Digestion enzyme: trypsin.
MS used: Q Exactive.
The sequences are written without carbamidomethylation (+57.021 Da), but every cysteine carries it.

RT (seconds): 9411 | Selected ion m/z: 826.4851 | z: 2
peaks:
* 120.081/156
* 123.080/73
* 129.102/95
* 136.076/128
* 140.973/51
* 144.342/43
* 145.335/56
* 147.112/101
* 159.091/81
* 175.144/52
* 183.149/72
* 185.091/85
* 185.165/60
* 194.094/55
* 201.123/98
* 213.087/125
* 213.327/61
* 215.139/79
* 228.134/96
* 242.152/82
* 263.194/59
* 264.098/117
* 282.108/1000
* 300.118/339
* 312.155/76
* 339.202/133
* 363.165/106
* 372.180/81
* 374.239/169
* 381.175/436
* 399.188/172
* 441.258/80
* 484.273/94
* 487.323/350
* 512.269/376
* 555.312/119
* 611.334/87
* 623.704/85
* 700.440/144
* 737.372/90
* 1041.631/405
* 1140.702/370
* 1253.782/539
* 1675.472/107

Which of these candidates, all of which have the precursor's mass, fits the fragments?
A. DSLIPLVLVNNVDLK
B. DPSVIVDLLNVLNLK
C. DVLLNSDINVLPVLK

DPSVIVDLLNVLNLK (B).

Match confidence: 99%
Peak assignments:
282.108: b3-18
1253.782: y11
381.175: b4-18
1041.631: y9
512.269: b5
1140.702: y10
487.323: y4
300.118: b3
399.188: b4
374.239: y3
700.440: y6
213.087: b2
147.112: y1
228.134: int. LN
129.102: y1-18
484.273: a5
611.334: b6
185.091: a2